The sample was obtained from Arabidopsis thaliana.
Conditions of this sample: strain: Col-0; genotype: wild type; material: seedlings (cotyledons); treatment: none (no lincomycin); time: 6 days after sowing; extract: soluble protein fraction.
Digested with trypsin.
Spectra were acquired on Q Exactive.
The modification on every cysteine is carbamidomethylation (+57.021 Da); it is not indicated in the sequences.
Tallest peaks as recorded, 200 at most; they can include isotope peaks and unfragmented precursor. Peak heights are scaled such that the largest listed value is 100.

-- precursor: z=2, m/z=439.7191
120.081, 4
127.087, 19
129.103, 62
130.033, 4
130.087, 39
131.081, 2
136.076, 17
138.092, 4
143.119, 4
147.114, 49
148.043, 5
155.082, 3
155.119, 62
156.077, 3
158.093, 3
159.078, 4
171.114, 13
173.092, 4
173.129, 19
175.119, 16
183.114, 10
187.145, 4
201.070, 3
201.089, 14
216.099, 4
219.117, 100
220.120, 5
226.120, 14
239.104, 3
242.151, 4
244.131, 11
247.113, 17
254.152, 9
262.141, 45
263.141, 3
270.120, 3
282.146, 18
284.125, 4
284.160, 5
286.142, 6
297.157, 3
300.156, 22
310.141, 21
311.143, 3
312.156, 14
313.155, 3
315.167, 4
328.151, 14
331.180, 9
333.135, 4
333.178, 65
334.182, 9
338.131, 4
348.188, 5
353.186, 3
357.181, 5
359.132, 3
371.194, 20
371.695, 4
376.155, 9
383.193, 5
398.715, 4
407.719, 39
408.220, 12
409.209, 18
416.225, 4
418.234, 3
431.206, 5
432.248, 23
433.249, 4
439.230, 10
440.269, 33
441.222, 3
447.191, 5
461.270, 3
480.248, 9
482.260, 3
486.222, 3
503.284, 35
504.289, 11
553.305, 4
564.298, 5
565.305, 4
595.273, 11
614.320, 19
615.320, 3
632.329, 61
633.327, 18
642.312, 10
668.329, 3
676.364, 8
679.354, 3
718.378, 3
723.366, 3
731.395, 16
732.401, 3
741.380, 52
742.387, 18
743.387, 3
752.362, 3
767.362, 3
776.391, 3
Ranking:
1) M(ox)VEAVADK [very high]
Modified residues: oxidation on M1 | Monoisotopic mass: 877.4215 Da | Cleavages seen: 7 of 7 | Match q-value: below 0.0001 | Precursor neutral mass: 877.424 Da | Order not fixed by the main ion series: none
Peaks accounted for: y1+ +K (147.114) | y2+ +D (262.141) | y3+ +A (333.178) | y4+ +V (432.248) | y5+ +A (503.284) | y6+ +E (632.329) | y7+ +V (731.395) | b2+ +M(ox)V (247.113) | b3+ +E (376.155) | b4+ +A (447.191) | y1-H2O+ (129.103) | y1-NH3+ (130.087) | y2-H2O+ (244.131) | y3-H2O+ (315.167) | y6-H2O+ (614.320) | b2-CH4SO+ (183.114) | b3-CH4SO+ (312.156) | b4-CH4SO+ (383.193) | b5-CH4SO+ (482.260) | b7-CH4SO+ (668.329) | a2+ (219.117) | precursor-CH4SO++ (407.719) | precursor-NH3++ (431.206) | int. AV-CO (143.119) | int. AV (171.114) | int. EA-CO (173.092) | int. EA (201.089) | int. AVA (242.151) | int. VEA-H2O (282.146) | int. VAD (286.142) | int. VEA (300.156) | int. AVAD (357.181) | int. EAVA (371.194) | a2+ 13C (220.120) | y3+ 13C (334.182) | precursor-CH4SO++ 13C (408.220) | y4+ 13C (433.249) | y5+ 13C (504.289) | y6-H2O+ 13C (615.320) | y6+ 13C (633.327) | y7+ 13C (732.401)